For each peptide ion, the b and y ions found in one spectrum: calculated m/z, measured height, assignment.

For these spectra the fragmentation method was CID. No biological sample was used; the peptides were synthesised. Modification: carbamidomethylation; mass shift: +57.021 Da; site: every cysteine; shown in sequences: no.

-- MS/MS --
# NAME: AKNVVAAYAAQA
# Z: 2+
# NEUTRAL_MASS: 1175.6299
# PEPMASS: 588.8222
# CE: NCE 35
idx	m/z	Int.	assignment
1	200.139	11	b2
2	218.114	7	y2
3	289.151	7	y3
4	360.188	11	y4
5	413.251	11	b4
6	444.751	4	b9(2+)
7	480.269	11	b10(2+)
8	512.319	44	b5
9	523.251	52	y5
10	544.298	37	b11(2+)
11	553.304	15	y11(2+)
12	583.356	19	b6
13	654.393	63	b7
14	665.325	37	y7
15	764.394	22	y8
16	817.457	33	b8
17	863.462	100	y9
18	888.494	19	b9
19	959.531	22	b10

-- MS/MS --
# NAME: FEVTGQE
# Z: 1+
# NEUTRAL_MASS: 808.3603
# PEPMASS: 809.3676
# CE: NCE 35
idx	m/z	Int.	assignment
1	276.119	8	y2
2	277.118	10	b2
3	333.140	7	y3
4	376.187	10	b3
5	434.188	58	y4
6	477.234	27	b4
7	533.257	53	y5
8	534.256	15	b5
9	662.314	100	b6

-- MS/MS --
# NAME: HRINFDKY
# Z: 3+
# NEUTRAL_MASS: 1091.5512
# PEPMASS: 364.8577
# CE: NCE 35
idx	m/z	Int.	assignment
1	147.587	12	b2(2+)
2	182.081	40	y1
3	204.129	1	b3(2+)
4	261.151	8	b4(2+)
5	286.639	2	y4(2+)
6	294.167	7	b2
7	310.176	9	y2
8	334.685	5	b5(2+)
9	343.661	21	y5(2+)
10	392.198	100	b6(2+)
11	400.203	8	y6(2+)
12	407.251	3	b3
13	425.203	4	y3
14	456.246	57	b7(2+)
15	478.253	8	y7(2+)
16	521.294	5	b4
17	572.271	2	y4
18	668.363	5	b5
19	783.390	24	b6

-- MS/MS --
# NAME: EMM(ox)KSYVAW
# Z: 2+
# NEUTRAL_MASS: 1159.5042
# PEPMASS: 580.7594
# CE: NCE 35
idx	m/z	Int.	assignment
1	205.097	81	y1
2	261.090	4	b2
3	276.134	100	y2
4	375.203	15	y3
5	408.126	3	b3
6	450.718	6	y7(2+)
7	478.714	18	b8(2+)
8	516.238	4	y8(2+)
9	536.221	6	b4
10	538.266	7	y4
11	623.253	3	b5
12	625.298	9	y5
13	753.393	16	y6
14	786.316	6	b6
15	885.384	37	b7
16	900.428	13	y7
17	956.422	54	b8